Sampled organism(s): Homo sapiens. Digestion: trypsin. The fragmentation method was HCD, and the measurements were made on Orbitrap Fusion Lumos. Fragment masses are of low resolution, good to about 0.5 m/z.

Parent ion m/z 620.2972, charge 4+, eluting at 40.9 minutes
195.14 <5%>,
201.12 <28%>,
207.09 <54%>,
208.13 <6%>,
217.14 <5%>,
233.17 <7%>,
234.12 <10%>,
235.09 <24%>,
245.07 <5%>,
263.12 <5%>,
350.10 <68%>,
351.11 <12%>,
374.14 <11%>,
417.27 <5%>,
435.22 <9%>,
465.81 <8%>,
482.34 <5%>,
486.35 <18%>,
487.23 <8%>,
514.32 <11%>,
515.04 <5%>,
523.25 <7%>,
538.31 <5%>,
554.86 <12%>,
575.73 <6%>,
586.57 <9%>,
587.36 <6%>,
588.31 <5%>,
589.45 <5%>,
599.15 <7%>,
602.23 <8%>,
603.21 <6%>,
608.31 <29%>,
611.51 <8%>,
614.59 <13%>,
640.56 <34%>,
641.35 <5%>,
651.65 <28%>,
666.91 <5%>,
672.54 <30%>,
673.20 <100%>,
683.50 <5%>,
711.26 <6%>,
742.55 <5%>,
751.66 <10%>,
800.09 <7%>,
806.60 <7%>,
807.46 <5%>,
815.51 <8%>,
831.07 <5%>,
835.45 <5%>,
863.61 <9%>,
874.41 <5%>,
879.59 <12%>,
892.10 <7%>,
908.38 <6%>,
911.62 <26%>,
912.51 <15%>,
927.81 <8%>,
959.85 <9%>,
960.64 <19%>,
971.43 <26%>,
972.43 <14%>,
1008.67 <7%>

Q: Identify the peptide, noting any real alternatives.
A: SFDIPPPPM[+15.9949]DEKHPYYNSISK
Reliability: 98%

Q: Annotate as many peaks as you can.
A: b3 350.10, a2 207.09, y16^3 640.56, y15^3 608.31, y15^2 911.62, y8 971.43, b2 235.09, y8^2 486.35, y8 13C 972.43, b3 13C 351.11, y9^2 554.86, y2 234.12, a4 435.22, y16^2 959.85, y17^2 1008.67, y6 711.26, y7 874.41, y11^2 683.50

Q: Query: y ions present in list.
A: y2, y6, y7, y8, y9, y11, y15, y16 and y17.